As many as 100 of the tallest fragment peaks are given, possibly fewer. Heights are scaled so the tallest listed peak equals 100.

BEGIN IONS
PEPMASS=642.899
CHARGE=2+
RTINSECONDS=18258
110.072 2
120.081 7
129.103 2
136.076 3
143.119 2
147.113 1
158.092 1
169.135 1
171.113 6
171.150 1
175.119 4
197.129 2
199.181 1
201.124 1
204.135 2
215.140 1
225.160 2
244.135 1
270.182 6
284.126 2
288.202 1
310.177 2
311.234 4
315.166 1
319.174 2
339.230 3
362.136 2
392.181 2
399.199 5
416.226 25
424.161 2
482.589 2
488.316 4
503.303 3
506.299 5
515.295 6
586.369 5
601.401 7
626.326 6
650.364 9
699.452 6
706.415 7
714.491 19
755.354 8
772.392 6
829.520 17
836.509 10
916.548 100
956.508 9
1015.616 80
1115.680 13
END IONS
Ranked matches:
1. VAVVSDLLSIIR (0.99)
Chemical formula: C58H105N15O17; Explained intensity: 60%; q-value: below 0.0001
Peaks accounted for: y1+ 175.119 | y2+ 288.202 | y4+ 488.316 | y5+ 601.401 | y6+ 714.491 | y7+ 829.520 | y8+ 916.548 | y9+ 1015.616 | b2+ 171.113 | b3+ 270.182 | y1-NH3+ 158.092 | a2+ 143.119 | internal-LS 201.124

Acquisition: Organisms in this study: Homo sapiens and Toxoplasma gondii RH. Conditions of this sample: strain: RH AP2XII-1 mAID / AP2XI-2 mAID; material: infected human foreskin fibroblast cells; genotype: AP2XII-1 and AP2XI-2 conditional double knockdown (auxin-inducible degron); treatment: indole-3-acetic acid (AP2 depletion); time: 48 h; medium: DMEM with 10% fetal bovine serum. Cleaved with trypsin. The spectra were recorded on Q Exactive HF.